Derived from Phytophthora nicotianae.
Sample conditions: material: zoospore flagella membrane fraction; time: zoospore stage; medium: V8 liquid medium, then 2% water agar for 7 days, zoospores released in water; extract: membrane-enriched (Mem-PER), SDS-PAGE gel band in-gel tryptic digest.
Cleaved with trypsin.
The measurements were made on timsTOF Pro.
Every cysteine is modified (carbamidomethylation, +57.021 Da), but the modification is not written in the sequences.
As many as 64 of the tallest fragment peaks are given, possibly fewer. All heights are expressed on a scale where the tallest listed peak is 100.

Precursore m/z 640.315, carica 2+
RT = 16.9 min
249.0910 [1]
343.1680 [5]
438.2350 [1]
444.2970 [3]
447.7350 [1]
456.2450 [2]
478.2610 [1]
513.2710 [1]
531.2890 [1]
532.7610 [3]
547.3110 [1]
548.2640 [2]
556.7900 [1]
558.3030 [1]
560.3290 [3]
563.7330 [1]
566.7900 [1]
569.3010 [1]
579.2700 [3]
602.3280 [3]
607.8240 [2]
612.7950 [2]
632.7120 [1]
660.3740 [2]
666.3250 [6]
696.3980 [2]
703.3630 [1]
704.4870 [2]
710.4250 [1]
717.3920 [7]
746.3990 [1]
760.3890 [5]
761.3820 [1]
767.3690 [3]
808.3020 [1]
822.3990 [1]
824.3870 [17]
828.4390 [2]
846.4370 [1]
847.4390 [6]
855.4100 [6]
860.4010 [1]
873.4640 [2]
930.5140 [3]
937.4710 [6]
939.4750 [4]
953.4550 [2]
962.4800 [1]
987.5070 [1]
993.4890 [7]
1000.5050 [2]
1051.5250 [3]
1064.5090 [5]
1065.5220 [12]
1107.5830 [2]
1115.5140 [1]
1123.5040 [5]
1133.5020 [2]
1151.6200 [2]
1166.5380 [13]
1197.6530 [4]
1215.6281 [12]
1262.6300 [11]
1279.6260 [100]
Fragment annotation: 343.1680 b4 | 438.2350 b5-H2O | 456.2450 b5 | 513.2710 b6 | 579.2700 y5 | 666.3250 y6 | 703.3630 y7-CH4SO | 760.3890 y8-CH4SO | 767.3690 y7 | 824.3870 y8 | 937.4710 y9 | 1051.5250 y11 | 1115.5140 b12-H2O | 1133.5020 b12 | 1166.5380 y12 | 1279.6260 p
Ranked matches:
- LN[+0.9840]GGLGTSM[+15.9949]GLDK, probability 99%
Formula: C52H90N14O21S; Matched intensity: 55%; Bond coverage: 8 of 12; Measured neutral mass: 1278.615 Da